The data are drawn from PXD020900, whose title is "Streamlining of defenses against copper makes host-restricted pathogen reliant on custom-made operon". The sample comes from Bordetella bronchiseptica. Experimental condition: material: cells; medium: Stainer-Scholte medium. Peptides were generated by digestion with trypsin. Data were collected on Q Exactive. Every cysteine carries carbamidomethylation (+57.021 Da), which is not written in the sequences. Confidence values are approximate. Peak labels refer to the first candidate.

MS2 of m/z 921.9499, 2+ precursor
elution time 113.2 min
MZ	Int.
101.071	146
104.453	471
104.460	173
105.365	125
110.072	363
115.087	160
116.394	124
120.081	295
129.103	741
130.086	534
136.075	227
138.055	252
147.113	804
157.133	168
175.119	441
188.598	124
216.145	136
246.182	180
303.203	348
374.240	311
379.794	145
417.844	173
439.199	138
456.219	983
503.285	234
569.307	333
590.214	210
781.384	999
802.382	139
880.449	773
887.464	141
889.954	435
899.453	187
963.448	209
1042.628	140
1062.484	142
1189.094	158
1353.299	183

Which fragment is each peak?
781.38 b7, 456.22 b4, 147.11 y1, 880.45 b8, 129.10 y1-H2O, 130.09 y1-NH3, 889.95 prec-CH4SO 2+, 303.20 y3, 569.31 b5, 374.24 y4, 503.29 y5, 590.21 internal-PTM(ox)DE, 963.45 y9, 899.45 y9-CH4SO, 246.18 y2, 439.20 b4-NH3, 216.15 a2

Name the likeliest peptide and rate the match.
RSPDLPDVPTM(ox)DEAGVK (confidence 0.99)

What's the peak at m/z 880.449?
The peak at m/z 880.449 is b8: the first 8 residues (RSPDLPDV), charge 1+.

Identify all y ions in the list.
y1, y2, y3, y4, y5 and y9.

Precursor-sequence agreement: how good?
The error is +1.3 ppm, given a calculated m/z of 921.9487.

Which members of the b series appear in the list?
b4, b5, b7 and b8.